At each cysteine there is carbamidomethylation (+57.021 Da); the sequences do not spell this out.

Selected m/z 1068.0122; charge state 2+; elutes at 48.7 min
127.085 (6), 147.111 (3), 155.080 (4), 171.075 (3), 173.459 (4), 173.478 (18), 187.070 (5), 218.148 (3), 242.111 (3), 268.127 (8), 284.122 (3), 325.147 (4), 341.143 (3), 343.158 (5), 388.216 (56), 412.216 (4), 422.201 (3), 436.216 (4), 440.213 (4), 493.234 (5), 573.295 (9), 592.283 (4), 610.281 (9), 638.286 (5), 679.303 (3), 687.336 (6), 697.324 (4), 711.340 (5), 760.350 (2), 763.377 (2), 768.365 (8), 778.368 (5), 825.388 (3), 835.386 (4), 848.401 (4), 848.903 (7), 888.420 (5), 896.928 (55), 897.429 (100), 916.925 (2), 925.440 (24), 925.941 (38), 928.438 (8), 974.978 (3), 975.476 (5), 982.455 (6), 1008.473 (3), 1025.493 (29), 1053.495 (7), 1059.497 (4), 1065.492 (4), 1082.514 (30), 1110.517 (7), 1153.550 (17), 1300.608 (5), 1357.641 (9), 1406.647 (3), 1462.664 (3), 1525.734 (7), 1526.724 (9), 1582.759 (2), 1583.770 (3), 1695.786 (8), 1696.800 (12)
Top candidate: GEVGPP[+15.9949]GPAGFAGPP[+15.9949]GANGQP[+15.9949]GAK
Estimated probability: 0.75
Competing matches: none of these [0.25]
Fragment annotation:
127.085 6 internal-GP-CO
147.111 3 y(1)
155.080 4 internal-GP
171.075 3 internal-P[+15.9949]G
173.459 4 ?
173.478 18 ?
187.070 5 b(2)
218.148 3 y(2)
242.111 3 internal-QP[+15.9949]
268.127 8 b(3)-H2O
284.122 3 ?
325.147 4 b(4)-H2O
341.143 3 ?
343.158 5 b(4)
388.216 56 y(4)
412.216 4 a(5)
422.201 3 b(5)-H2O
436.216 4 internal-PP[+15.9949]GPA
440.213 4 b(5)
493.234 5 internal-PP[+15.9949]GPAG
573.295 9 y(6)
592.283 4 ?
610.281 9 b(7)
638.286 5 ?
679.303 3 ?
687.336 6 y(7)
697.324 4 ?
711.340 5 ?
760.350 2 b(9)-H2O
763.377 2 y(17)++
768.365 8 ?
778.368 5 b(9)
825.388 3 ?
835.386 4 b(10)
848.401 4 y(19)++
848.903 7 y(19)++ isotope
888.420 5 y(20)-NH3++
896.928 55 y(20)++
897.429 100 y(20)++ isotope
916.925 2 y(21)-NH3++
925.440 24 y(21)++
925.941 38 y(21)++ isotope
928.438 8 y(10)
974.978 3 y(22)++
975.476 5 y(22)++ isotope
982.455 6 b(11)
1008.473 3 y(11)-NH3
1025.493 29 y(11)
1053.495 7 b(12)
1059.497 4 p-NH3++
1065.492 4 y(12)-NH3
1082.514 30 y(12)
1110.517 7 b(13)
1153.550 17 y(13)
1300.608 5 y(14)
1357.641 9 y(15)
1406.647 3 ?
1462.664 3 ?
1525.734 7 y(17)
1526.724 9 ?
1582.759 2 y(18)
1583.770 3 y(18) isotope
1695.786 8 y(19)
1696.800 12 y(19) isotope

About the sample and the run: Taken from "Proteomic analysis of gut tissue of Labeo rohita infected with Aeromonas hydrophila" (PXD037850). The sample was obtained from Labeo rohita. Cleavage enzyme: trypsin. The fragmentation method was HCD, and the measurements were made on Orbitrap Fusion.